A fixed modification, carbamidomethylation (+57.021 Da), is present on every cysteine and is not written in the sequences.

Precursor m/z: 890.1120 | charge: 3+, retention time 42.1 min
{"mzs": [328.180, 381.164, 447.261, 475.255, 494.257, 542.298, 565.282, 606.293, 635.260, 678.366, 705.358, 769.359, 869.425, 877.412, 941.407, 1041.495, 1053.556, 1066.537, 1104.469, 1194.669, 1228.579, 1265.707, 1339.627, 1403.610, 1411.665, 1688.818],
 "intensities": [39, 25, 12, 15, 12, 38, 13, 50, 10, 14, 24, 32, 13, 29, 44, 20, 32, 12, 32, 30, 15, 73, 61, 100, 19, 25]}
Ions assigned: 447.261: a4, 475.255: b4, 542.298: y5-CH4SO, 606.293: y5, 705.358: y6-CH4SO, 769.359: y6, 877.412: y8-CH4SO, 941.407: y8, 1104.469: y9, 1194.669: b10, 1228.579: y21++, 1265.707: b11, 1339.627: y12-CH4SO, 1403.610: y12
Sequence: VLDFILGWHLAPTTYGDYPQSM[+15.9949]K
Certainty: strong, 90%
Alternatives: none
Mods: oxidation on M22
Calculated monoisotopic mass: 2667.3043 Da
Precursor error: +3.7 ppm
Matched intensity: 70%
Bonds covered: 8 of 22
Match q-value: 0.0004
Order not shown by the fragments: V1-L2, D3-F4, I5-L10, P12-T14, G16-D17, P19-K23

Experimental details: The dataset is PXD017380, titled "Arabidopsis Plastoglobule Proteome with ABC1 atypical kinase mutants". The sample under study is from Arabidopsis thaliana. The sample: strain: Col-0; time: 2.5 weeks growth; medium: soil, 16 hour photoperiod. Proteins were cut into peptides with trypsin. Source instrument: Q Exactive.